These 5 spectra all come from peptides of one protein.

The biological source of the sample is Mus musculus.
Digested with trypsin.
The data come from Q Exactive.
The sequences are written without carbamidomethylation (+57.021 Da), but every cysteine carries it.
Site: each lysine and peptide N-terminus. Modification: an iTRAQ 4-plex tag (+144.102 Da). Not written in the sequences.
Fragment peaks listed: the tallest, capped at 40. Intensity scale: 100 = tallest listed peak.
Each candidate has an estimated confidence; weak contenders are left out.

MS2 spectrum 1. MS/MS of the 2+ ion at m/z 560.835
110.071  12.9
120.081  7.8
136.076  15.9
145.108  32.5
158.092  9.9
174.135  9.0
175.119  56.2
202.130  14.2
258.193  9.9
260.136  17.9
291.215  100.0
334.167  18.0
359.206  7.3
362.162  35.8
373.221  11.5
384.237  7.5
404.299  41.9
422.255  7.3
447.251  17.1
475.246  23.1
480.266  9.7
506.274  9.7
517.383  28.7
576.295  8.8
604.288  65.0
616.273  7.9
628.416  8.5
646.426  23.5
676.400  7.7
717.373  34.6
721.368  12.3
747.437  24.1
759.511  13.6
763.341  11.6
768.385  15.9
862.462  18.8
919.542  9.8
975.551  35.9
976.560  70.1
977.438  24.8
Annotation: y1 (291.215) | y2 (404.299) | y3 (517.383) | y4 (646.426) | y5 (759.511) | y6 (919.542) | b1 (202.130) | b2 (362.162) | b3 (475.246) | b4 (604.288) | b5 (717.373) | y4-H2O (628.416) | a1 (174.135) | a2 (334.167) | a3 (447.251) | a4 (576.295) | intact tag (145.108)
Peptide: GCLELIK - confident, 99%

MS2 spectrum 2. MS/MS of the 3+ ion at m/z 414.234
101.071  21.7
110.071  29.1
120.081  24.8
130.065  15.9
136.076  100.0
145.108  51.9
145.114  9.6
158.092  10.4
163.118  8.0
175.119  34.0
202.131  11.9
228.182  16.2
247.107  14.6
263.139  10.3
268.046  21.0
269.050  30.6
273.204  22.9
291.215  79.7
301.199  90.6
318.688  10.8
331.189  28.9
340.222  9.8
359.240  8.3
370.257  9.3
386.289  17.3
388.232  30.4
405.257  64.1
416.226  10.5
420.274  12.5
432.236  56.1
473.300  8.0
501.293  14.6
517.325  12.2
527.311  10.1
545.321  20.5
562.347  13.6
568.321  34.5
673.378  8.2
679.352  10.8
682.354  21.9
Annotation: y1 (291.215) | y2 (405.257) | y3 (568.321) | b1 (331.189) | b2 (432.236) | b3 (545.321) | b4 (673.378) | y1-H2O (273.204) | y2-NH3 (388.232) | y4-NH3 (679.352) | b3-H2O (527.311) | a3 (517.325) | Imm-Q (101.071) | Imm-Y (136.076) | intact tag (145.108)
Peptide: WTIQYNK - confident, 99%

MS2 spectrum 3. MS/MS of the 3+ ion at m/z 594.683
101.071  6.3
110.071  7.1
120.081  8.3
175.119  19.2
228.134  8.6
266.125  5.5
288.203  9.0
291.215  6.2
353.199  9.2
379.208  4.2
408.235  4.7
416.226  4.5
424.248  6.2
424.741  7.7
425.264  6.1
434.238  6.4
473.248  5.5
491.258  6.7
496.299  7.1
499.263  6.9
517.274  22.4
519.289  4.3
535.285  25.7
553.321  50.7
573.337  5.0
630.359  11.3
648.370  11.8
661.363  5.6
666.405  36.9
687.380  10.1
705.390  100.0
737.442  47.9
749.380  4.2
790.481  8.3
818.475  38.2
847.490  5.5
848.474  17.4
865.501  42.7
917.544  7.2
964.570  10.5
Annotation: y1 (175.119) | y2 (288.203) | y3 (425.264) | y4 (496.299) | y5 (553.321) | y6 (666.405) | y7 (737.442) | y8 (865.501) | y9 (964.570) | b3 (434.238) | b4 (535.285) | b5 (648.370) | b6 (705.390) | b7 (818.475) | b8 (917.544) | y3-NH3 (408.235) | y8-NH3 (848.474) | y8-NH3²⁺ (424.741) | b3-H2O (416.226) | b4-H2O (517.274) | b5-H2O (630.359) | b6-H2O (687.380) | a7 (790.481) | int. VQ (228.134) | int. GAH (266.125) | int. LGAH (379.208) | Imm-Q (101.071) | Imm-H (110.071)
Peptide: STTTIGLVQALGAHLR - confident, 99%

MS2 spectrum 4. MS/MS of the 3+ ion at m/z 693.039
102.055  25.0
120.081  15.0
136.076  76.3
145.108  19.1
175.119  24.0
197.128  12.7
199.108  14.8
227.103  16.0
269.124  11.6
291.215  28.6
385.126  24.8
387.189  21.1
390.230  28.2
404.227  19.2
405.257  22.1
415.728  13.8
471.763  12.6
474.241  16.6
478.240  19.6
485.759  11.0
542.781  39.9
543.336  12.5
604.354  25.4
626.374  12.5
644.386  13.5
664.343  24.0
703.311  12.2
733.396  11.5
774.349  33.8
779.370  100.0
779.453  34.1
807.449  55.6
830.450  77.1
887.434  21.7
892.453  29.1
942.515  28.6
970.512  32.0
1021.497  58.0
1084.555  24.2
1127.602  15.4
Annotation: y1 (291.215) | y2 (405.257) | y4 (604.354) | y5 (733.396) | y6 (830.450) | y6²⁺ (415.728) | b5 (664.343) | b6 (779.370) | b7 (892.453) | b8 (1021.497) | int. PE-CO (199.108) | int. PE (227.103) | Imm-E (102.055) | Imm-Y (136.076) | intact tag (145.108)
Peptide: IYGADDIELLPEAQNK - confident, 99%

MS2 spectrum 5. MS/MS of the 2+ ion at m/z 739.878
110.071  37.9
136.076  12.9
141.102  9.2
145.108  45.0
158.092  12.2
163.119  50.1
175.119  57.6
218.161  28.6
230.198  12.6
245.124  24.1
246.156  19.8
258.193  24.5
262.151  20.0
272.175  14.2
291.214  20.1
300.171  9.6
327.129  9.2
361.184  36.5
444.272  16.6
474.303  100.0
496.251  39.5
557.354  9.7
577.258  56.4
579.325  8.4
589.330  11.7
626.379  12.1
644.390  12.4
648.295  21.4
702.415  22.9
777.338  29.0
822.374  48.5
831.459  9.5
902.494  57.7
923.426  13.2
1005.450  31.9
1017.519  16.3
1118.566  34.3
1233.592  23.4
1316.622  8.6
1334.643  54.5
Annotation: y1 (175.119) | y2 (262.151) | y4 (474.303) | y5 (589.330) | y6 (702.415) | y7 (831.459) | y8 (902.494) | y9 (1017.519) | y10 (1118.566) | y11 (1233.592) | b1 (246.156) | b2 (361.184) | b4 (577.258) | b5 (648.295) | b6 (777.338) | b8 (1005.450) | y1-NH3 (158.092) | y2-NH3 (245.124) | a1 (218.161) | intact tag (145.108)
Peptide: TDTDAELDLVSR - confident, 99%

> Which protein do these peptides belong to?
C-1-tetrahydrofolate synthase, cytoplasmic (Mthfd1, Q922D8).

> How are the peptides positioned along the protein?
GCLELIK (151-157), WTIQYNK (303-309), STTTIGLVQALGAHLR (387-402), TDTDAELDLVSR (761-772), IYGADDIELLPEAQNK (833-848).

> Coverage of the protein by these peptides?
The coverage comes to 58 of 935 residues, or 6%.